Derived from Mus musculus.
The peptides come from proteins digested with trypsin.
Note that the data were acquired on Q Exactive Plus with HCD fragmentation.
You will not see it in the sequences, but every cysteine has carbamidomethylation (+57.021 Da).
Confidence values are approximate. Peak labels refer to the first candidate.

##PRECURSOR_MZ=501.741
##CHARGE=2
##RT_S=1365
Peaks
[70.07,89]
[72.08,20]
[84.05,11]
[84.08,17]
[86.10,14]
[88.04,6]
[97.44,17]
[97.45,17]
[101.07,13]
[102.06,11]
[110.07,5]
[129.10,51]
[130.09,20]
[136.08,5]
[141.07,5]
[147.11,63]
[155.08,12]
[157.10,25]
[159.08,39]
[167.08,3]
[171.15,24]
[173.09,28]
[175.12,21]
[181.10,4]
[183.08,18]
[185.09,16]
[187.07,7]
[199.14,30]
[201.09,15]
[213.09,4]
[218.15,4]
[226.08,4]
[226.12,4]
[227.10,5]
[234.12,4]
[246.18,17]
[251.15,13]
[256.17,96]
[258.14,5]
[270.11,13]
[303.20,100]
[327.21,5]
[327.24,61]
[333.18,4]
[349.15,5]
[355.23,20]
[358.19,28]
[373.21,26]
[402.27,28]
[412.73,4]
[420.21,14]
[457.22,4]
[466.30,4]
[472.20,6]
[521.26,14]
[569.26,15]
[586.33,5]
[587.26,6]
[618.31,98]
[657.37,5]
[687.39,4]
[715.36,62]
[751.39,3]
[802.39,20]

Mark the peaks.
147.11 is y1 +K | 333.18 is y3 +AD | 420.21 is y4 +S | 521.26 is y5 +T | 618.31 is y6 +P | 715.36 is y7 +P | 358.19 is y7(2+) | 802.39 is y8 +S | 201.09 is b2 +EA | 129.10 is y1-H2O | 130.09 is y1-NH3 | 183.08 is b2-H2O | 270.11 is b3-H2O | 102.06 is a1 | 173.09 is a2 | 472.20 is internal-PTSAD | 569.26 is internal-PPTSAD | 70.07 is immonium P | 84.05 is immonium E-H2O | 84.08 is immonium K-NH3 | 88.04 is immonium D

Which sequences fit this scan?
EASPPTSADK (very strong, 99%)

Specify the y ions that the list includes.
y1, y3, y4, y5, y6, y7 and y8.

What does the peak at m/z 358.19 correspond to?
Peak m/z 358.19 -> y7(2+): the last 7 residues (PPTSADK), charge 2+.

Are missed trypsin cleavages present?
Zero.